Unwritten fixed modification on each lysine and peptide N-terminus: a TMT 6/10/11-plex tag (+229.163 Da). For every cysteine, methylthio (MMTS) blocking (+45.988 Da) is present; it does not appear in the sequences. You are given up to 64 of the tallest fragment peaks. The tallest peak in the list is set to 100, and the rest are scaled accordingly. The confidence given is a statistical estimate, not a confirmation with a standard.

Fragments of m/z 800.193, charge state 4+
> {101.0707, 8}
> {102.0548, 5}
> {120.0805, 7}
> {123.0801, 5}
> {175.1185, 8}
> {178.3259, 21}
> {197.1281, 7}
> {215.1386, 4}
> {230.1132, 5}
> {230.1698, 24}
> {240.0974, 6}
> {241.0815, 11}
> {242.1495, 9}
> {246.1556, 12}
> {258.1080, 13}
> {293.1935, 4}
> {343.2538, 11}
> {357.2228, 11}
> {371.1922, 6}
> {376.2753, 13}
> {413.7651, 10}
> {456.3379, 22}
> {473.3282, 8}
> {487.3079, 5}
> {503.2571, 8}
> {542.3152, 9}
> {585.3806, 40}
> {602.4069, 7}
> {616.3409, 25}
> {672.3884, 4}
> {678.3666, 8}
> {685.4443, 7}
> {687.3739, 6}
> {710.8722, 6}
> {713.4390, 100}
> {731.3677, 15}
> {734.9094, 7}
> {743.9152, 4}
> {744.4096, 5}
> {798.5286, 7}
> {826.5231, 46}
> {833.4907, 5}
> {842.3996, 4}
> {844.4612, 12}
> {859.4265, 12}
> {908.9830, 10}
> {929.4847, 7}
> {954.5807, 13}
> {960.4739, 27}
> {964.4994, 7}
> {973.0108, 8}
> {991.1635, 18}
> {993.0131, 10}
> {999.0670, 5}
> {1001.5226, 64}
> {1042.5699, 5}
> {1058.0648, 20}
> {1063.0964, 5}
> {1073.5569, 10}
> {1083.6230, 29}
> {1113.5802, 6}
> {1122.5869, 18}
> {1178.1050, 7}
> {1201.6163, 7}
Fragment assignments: {"101.0707": "Imm-Q", "102.0548": "Imm-E", "175.1185": "y1", "197.1281": "int(LT-H2O)", "215.1386": "int(LT)", "230.1132": "int(TQ)", "230.1698": "tag ion", "240.0974": "int(EQ-H2O)", "242.1495": "int(QL)", "246.1556": "y2", "258.1080": "int(EQ)", "343.2538": "b1", "371.1922": "int(LEQ)", "456.3379": "b2", "487.3079": "int(EK)", "503.2571": "y4", "585.3806": "b3", "616.3409": "y5", "672.3884": "int(GQEK)", "685.4443": "a4", "713.4390": "b4", "731.3677": "y6", "744.4096": "int(QEKE)", "798.5286": "a5", "826.5231": "b5", "842.3996": "y7-NH3", "844.4612": "y12²⁺", "859.4265": "y7", "908.9830": "y13²⁺", "954.5807": "b6", "960.4739": "y8", "964.4994": "y14-NH3²⁺", "973.0108": "y14²⁺", "993.0131": "y15-NH3²⁺", "999.0670": "b13²⁺", "1001.5226": "y15²⁺", "1058.0648": "y16²⁺", "1063.0964": "b14²⁺", "1073.5569": "y9", "1083.6230": "b7", "1113.5802": "y17-H2O²⁺", "1122.5869": "y17²⁺", "1178.1050": "y18-NH3²⁺", "1201.6163": "y10"}
Assignment: LLEQLQEIGQEKEQLTQDLQEAR
Assignment confidence: 0.99
Share of listed intensity explained: 80%
Protein match: GRIP1-associated protein 1 (Gripap1, Q8VD04)
Location: 366-388
Observed mass: 3196.743 Da
Stretches of unproven order: K12-E13, Q20-E21

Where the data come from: This one is from Mus musculus. Sample details: strain: C57BL/6J; material: quadriceps muscle; extract: TiO2 phosphopeptide enrichment (acetyl-lysine flow-through); sex: male; mixed groups: young, aged, aged + Corylin, pooled reference. Protein digestion was performed with trypsin. Acquisition was done on Orbitrap Fusion Lumos.